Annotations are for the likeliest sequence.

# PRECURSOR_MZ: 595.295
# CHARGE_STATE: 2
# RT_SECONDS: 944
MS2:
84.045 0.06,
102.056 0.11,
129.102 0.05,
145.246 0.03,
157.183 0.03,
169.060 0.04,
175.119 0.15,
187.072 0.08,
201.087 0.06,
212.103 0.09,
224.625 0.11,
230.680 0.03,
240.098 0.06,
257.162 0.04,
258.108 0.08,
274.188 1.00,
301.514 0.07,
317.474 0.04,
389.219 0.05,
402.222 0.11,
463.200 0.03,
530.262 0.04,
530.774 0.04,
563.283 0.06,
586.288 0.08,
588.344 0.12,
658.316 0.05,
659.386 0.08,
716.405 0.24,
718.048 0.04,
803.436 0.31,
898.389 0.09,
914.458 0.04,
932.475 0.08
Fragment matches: 175.119 [y1] | 274.188 [y2] | 389.219 [y3] | 588.344 [y5] | 659.386 [y6] | 716.405 [y7] | 803.436 [y8] | 402.222 [y8 2+] | 932.475 [y9] | 530.774 [y11 2+] | 187.072 [b2] | 258.108 [b3] | 257.162 [y2-NH3] | 169.060 [b2-H2O] | 240.098 [b3-H2O] | 898.389 [b10-H2O] | 102.056 [a1] | 586.288 [prec-H2O 2+] | 201.087 [AE internal] | 84.045 [immonium E-H2O]
Match: EGAESGAAKDVR, very high, 99%
Modified residues: none
Intensity explained: 81%
Cleavages seen: 10 of 11
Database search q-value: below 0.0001
Protein's organism: Streptomyces peucetius
Residues whose order the peaks leave open: A8-K9

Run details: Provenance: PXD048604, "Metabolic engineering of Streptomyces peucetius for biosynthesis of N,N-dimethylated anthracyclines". The sample originates from Streptomyces peucetius subsp. caesius. Enzyme used for proteolysis: trypsin. Measured on Q Exactive HF (HCD).